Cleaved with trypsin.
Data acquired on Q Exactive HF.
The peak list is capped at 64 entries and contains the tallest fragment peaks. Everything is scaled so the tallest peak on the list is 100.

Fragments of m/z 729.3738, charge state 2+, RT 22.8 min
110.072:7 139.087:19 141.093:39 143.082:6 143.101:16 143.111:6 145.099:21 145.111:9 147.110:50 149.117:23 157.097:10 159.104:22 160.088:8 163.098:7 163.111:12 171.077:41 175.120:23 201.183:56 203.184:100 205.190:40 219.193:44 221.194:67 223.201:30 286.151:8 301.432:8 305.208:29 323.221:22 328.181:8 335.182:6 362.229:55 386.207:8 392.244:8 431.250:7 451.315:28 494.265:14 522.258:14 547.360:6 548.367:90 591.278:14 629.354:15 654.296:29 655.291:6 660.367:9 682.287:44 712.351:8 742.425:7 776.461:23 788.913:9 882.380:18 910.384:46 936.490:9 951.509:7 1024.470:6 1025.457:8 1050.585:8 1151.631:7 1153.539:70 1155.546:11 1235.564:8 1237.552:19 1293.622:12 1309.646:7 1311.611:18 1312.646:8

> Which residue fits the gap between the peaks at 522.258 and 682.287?
Taking the difference yields 160.029, in agreement with cysteine (C) with carbamidomethylation, residue mass 160.031.

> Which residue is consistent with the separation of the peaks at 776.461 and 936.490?
Peak-to-peak difference 160.029; matches cysteine (C) with carbamidomethylation, residue mass 160.031.

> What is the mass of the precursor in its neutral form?
1456.733 Da, where the mass equals 2 times (m/z − 1.00728).

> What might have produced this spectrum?
[iTRAQ8plex]-GC[Carbamidomethyl]C[Carbamidomethyl]PMPK[iTRAQ8plex] (strong)

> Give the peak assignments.
mz,ion
362.229,b1
451.315,y1
494.265,a2
522.258,b2
548.367,y2
654.296,a3
682.287,b3
776.461,y4
910.384,b5
936.490,y5

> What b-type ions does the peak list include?
b1, b2, b3 and b5.

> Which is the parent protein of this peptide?
Putative granulins-like isoform X3 (C7M84_005208, A0A3R7P5Q2), residues 435 to 441.